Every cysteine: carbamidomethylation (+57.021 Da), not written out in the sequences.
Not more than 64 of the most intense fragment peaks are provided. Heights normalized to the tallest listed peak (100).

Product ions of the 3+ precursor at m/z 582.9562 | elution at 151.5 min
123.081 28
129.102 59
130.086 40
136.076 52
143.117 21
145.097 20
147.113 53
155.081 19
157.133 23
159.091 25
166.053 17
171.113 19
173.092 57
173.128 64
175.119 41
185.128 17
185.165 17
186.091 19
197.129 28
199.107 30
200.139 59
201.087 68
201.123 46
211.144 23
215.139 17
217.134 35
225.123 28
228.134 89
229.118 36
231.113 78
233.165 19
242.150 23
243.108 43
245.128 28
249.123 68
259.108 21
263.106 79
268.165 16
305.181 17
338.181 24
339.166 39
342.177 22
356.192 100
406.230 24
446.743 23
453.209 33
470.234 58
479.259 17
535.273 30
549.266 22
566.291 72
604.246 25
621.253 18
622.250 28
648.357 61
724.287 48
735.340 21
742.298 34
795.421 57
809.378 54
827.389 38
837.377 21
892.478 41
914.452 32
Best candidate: EFADSLGIPFLETSAK, carrying a sodium ion in place of a proton (+21.982 Da) at an undetermined site
Assignment confidence: 90%
Protein: Ras-related protein Rab-1A (Rab1a, P62821)
Location: 141-156
Neutral mass: 1745.847 Da
Labelled peaks:
- y1-H2O, 129.10
- y1-NH3, 130.09
- y1, 147.11
- y2-H2O, 200.14
- y2-NH3, 201.12
- a2, 249.12
- b2-H2O, 259.11
- int. GIP, 268.17
- y3, 305.18
- y4, 406.23
- y8++, 446.74
- y5, 535.27
- y6, 648.36
- b7-H2O, 724.29
- b7, 742.30
- y7, 795.42
- b8-H2O, 837.38
- y8, 892.48

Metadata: Organism(s): Mus musculus. Sample conditions: material: whole brain; genotype: wild type (Grb2 fl/fl control). Peptides were produced with trypsin as the protease. Instrument used: Q Exactive Plus. Fragmentation used: HCD.